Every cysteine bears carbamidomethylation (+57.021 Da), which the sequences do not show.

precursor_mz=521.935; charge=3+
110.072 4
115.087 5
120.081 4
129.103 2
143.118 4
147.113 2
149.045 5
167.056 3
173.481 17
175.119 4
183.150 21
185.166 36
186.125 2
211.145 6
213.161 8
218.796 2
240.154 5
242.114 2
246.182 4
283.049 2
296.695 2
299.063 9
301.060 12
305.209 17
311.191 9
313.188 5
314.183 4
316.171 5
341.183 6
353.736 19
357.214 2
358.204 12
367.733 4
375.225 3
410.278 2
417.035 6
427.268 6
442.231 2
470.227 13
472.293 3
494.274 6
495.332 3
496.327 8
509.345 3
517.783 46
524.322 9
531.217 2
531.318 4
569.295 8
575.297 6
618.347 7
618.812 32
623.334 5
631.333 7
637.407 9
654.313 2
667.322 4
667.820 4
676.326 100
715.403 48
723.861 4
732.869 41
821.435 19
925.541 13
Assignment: VLDSDGRPTPFFGR (confident)
Mods: none
Monoisotopic mass: 1562.7841 Da
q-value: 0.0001
Protein: cytochrome-c3 hydrogenase (hysB, Q72AS4)
Location: 226-239
Fragment annotation:
120.081: immonium F
175.119: y1
185.166: a2
213.161: b2
517.783: y9++
575.297: y10++
618.812: y11++
623.334: y5
667.322: y12-H2O++
667.820: y12-NH3++
676.326: y12++
723.861: y13-H2O++
732.869: y13++
821.435: y7
Probably mixed in: IGKQPIPIPSGVEVK [z=3] - y1 147.113, y2 246.182, y3 375.225, b4 427.268, b5 524.322, y5 531.318, y6 618.347, b6 637.407, y7 715.403, y9 925.541

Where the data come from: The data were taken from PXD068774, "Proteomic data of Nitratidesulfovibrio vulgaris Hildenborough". The origin of the sample is Nitratidesulfovibrio vulgaris str. Hildenborough. Conditions of this sample: strain: Hildenborough DSM 644; material: whole cell pellet; treatment: no sulfamethoxazole; dose: 0 µM; medium: hydrogen, acetate, sulfate; time: day 31, late stationary phase; extract: tryptic digest of crude extract. Digestion: trypsin. Run on Orbitrap Fusion, fragmented with HCD.